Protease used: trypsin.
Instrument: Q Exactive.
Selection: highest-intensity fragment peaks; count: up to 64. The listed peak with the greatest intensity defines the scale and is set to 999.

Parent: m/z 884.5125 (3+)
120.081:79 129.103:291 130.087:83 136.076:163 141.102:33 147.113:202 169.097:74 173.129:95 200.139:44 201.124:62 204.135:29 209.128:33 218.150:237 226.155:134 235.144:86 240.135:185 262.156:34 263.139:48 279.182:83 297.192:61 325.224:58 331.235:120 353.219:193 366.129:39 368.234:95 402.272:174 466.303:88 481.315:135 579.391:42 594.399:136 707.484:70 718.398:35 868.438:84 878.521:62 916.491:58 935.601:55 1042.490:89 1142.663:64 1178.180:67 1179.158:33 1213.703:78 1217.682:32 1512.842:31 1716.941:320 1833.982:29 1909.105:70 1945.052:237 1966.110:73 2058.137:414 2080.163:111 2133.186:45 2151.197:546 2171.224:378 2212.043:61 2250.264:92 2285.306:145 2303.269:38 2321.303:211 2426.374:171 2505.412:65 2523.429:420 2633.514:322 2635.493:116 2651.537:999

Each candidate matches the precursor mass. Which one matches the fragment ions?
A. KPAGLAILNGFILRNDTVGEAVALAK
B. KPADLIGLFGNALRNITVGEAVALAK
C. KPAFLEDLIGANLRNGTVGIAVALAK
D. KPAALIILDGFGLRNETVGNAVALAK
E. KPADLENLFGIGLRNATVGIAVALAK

KPAALIILDGFGLRNETVGNAVALAK, choice D. Matched b and y ions per candidate: 17 for A, 16 for B, 17 for C, 29 for D and 16 for E.

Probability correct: 99%
Matched peaks: 147.113 y1, 218.150 y2, 331.235 y3, 402.272 y4, 1512.842 y15, 1716.941 y17, 916.491 y18^2+, 1945.052 y19, 2058.137 y20, 2171.224 y21, 1142.663 y22^2+, 1178.180 y23^2+, 2426.374 y24, 1213.703 y24^2+, 2523.429 y25, 226.155 b2, 297.192 b3, 368.234 b4, 481.315 b5, 594.399 b6, 707.484 b7, 935.601 b9, 1909.105 b18, 1966.110 b19, 2080.163 b20, 2151.197 b21, 2250.264 b22, 2321.303 b23, 2505.412 b25, 129.103 y1-18, 130.087 y1-17, 200.139 y2-18, 201.124 y2-17, 209.128 b2-17, 279.182 b3-18, 2133.186 b21-18, 2303.269 b23-18, 878.521 precursor-18^3+, 2651.537 precursor, 141.102 int(PA-28), 169.097 int(PA), 240.135 int(PAA), 353.219 int(PAAL), 466.303 int(PAALI), 579.391 int(PAALII), 120.081 F immonium